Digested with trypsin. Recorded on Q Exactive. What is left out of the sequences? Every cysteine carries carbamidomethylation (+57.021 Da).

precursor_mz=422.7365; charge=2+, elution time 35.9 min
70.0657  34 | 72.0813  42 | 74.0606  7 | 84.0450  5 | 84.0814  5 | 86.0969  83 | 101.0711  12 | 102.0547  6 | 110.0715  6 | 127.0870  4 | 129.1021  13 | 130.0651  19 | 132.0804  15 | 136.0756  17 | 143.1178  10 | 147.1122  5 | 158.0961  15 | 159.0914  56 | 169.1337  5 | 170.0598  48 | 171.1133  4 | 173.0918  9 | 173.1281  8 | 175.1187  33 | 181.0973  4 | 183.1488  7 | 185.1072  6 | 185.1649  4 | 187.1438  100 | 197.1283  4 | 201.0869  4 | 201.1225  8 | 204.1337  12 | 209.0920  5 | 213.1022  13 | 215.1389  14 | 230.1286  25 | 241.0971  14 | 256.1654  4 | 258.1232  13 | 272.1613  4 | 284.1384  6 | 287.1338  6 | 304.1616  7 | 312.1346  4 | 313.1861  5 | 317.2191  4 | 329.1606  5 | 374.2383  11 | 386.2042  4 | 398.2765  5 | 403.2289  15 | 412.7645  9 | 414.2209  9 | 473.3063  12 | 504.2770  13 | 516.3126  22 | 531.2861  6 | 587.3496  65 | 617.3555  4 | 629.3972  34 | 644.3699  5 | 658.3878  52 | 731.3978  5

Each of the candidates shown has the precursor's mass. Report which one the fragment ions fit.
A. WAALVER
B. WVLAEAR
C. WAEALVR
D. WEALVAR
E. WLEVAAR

WAALVER, listed as A.

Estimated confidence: secure, 99%
Explained peaks: 175.1187 [y1] | 304.1616 [y2] | 403.2289 [y3] | 516.3126 [y4] | 587.3496 [y5] | 658.3878 [y6] | 258.1232 [b2] | 329.1606 [b3] | 287.1338 [y2-NH3] | 386.2042 [y3-NH3] | 230.1286 [a2] | 414.2209 [precursor-NH3(2+)] | 256.1654 [AAL internal] | 72.0813 [imm(V)] | 84.0450 [imm(E-H2O)] | 86.0969 [imm(L/I)] | 102.0547 [imm(E)] | 159.0914 [imm(W)]
Probably co-isolated: TIGVVGLGK (2+, m/z 422.27): 147.1122 [y1] | 204.1337 [y2] | 215.1389 [b2] | 272.1613 [b3] | 317.2191 [y3] | 374.2383 [y4] | 473.3063 [y5] | 629.3972 [y7]